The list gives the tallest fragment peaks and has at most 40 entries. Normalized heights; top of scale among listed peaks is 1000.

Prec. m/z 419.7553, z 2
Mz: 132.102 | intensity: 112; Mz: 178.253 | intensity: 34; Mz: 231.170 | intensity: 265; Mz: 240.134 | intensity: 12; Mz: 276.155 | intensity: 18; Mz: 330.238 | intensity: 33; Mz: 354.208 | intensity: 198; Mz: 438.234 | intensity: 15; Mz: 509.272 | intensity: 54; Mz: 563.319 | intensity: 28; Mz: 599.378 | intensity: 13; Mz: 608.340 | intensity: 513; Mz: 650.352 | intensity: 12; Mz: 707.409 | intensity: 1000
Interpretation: APAPTAVVL - firm
Modifications: none | Formula: C39H67N9O11 | Precursor mass error: +0.1 ppm | Explained intensity: 87% | Protein match: POU domain class 2-associating factor 1 (POU2AF1, Q16633) | Protein positions: 44-52
Ions assigned: b8 = 707.409, b7 = 608.340, y2 = 231.170, y1 = 132.102, b6 = 509.272, y3 = 330.238, b5 = 438.234, y6 = 599.378, b3 = 240.134

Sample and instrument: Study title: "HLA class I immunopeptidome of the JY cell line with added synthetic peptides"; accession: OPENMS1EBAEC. The sample material stems from Homo sapiens. Sample conditions: strain: JY cell line. The peptides were measured without protease digestion. The fragments were produced by CID.